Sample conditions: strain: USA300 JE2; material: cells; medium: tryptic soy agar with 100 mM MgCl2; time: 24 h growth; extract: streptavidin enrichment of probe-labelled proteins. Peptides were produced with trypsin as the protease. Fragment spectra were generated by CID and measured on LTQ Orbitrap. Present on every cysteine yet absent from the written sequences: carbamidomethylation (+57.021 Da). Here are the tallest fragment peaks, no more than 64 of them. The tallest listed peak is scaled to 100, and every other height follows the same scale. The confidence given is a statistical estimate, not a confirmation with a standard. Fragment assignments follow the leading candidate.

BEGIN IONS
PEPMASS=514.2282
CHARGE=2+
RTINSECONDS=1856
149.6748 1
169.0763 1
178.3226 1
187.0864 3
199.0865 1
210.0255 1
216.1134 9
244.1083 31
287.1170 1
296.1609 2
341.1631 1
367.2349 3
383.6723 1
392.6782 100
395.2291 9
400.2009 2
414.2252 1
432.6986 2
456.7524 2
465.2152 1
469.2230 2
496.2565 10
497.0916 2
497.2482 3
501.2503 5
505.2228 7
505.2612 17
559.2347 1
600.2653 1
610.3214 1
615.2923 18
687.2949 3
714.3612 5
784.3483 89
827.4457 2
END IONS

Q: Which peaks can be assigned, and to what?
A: {"y3+ +MYR": 469.2230, "y4+ +M": 600.2653, "y5+ +S": 687.2949, "y6+ +P": 784.3483, "y6++": 392.6782, "b2+ +GW": 244.1083, "b3+ +P": 341.1631, "b5+ +SM": 559.2347, "y6-H2O++": 383.6723, "a2+": 216.1134, "p-H2O++": 505.2228}

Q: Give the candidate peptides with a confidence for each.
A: GWPSMMYR 99%

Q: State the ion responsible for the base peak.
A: The peak at m/z 392.6782 is assigned to y6++, which represents the last 6 residues (PSMMYR), charge 2+.

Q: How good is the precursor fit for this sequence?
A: The m/z calculates to 514.2280, so the error is +0.3 ppm.

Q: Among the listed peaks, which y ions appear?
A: y3, y4, y5 and y6.